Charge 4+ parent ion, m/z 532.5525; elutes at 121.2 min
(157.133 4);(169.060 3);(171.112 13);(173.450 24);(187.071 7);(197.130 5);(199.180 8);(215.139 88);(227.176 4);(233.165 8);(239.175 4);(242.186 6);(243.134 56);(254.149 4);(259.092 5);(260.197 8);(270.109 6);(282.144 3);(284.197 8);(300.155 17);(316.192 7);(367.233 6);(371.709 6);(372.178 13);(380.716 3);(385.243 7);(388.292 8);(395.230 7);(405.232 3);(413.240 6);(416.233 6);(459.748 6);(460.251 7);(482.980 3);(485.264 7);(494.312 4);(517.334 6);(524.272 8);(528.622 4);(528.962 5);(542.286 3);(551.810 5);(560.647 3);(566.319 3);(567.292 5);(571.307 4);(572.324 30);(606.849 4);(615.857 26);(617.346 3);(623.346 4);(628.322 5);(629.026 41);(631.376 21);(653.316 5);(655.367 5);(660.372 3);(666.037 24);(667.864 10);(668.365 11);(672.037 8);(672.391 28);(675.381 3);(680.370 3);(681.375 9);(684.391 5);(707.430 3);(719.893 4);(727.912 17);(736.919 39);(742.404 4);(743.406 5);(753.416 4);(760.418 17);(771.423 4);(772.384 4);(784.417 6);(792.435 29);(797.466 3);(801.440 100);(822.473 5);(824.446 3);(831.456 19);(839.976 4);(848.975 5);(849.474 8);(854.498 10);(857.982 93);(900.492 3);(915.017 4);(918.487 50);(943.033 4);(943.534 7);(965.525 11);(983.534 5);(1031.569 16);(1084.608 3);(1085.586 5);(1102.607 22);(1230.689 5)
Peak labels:
260.20 y2 +LK
388.29 y3 +K
517.33 y4 +E
631.38 y5 +N
316.19 y5++
760.42 y6 +E
380.72 y6++
831.46 y7 +A
416.23 y7++
918.49 y8 +S
459.75 y8++
1031.57 y9 +L
1102.61 y10 +A
551.81 y10++
615.86 y11++ +K
672.39 y12++ +I
736.92 y13++ +E
801.44 y14++ +E
857.98 y15++ +L
572.32 y15+++
943.03 y17++ +GL
629.03 y17+++
672.04 y18+++ +E
243.13 b2 +IE
300.16 b3 +G
413.24 b4 +L
655.37 b6 +LE
784.42 b7 +E
684.39 b13++
623.35 b17+++
242.19 y2-H2O
742.40 y6-H2O
371.71 y6-H2O++
1084.61 y10-H2O
1085.59 y10-NH3
606.85 y11-H2O++
727.91 y13-H2O++
792.44 y14-H2O++
848.98 y15-H2O++
849.47 y15-NH3++
282.14 b3-H2O
395.23 b4-H2O
675.38 b13-H2O++
215.14 a2
385.24 a4
169.06 int. EG-H2O
171.11 int. GL
187.07 int. EG
199.18 int. LL-CO
227.18 int. LL
259.09 int. EE
284.20 int. GLL
372.18 int. LEE
460.25 y8++ 13C
943.53 y17++ 13C
First choice: IEGLLEEIKALSAENEKLK
Estimated confidence: 99%
Error: -1.2 ppm; Explained intensity: 78%; Backbone bonds with an ion: 17 of 18; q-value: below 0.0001; Protein: Alanine--tRNA ligase (alaS, C0D0N9); Position in protein: 742-760; Species: [Clostridium] asparagiforme; Residues whose order the peaks leave open: L18-K19

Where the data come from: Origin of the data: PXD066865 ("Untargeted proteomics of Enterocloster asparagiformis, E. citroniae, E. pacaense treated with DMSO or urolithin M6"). Proteolysis was carried out with trypsin. Spectra were acquired on Orbitrap Fusion.